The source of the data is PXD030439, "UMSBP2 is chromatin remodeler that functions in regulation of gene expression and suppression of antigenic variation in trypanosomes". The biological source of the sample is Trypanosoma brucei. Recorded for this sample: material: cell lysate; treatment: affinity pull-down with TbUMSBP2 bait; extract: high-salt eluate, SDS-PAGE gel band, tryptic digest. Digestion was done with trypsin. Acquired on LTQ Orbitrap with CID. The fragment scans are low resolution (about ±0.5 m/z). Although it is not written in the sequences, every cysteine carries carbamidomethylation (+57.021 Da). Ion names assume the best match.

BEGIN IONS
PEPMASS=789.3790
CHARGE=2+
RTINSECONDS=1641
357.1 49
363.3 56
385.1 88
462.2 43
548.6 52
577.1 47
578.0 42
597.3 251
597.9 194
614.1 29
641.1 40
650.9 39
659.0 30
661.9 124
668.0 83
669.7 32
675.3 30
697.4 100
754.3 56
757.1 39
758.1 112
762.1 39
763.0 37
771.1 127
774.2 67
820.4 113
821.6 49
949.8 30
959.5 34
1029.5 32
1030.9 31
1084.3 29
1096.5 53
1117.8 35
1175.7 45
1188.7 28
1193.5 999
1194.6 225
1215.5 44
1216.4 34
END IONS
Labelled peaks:
- y3, 363.3
- y4, 462.2
- y5, 577.1
- y8, 820.4
- y10, 1096.5
- y10++, 548.6
- y11, 1193.5
- y11++, 597.3
- y12++, 661.9
- y13++, 697.4
- b4, 385.1
- b12, 1215.5
- y11-H2O, 1175.7
- a4, 357.1
- y8 iso1, 821.6
- y11 iso1, 1194.6
- b12 iso1, 1216.4
Putative peptide: ALAEPFEGGEDVSTR
Chance of being right: 0.99
Modifications: none; Precursor mass error: +4.1 ppm; Explained intensity: 66%; Backbone bonds with an ion: 8 of 14; Protein match: Uncharacterized protein (Tb11.01.4370, Q382S8); Precursor neutral mass: 1576.743 Da; Residues the ladder does not order: A1-L2, F6-E7, G8-E10, S13-R15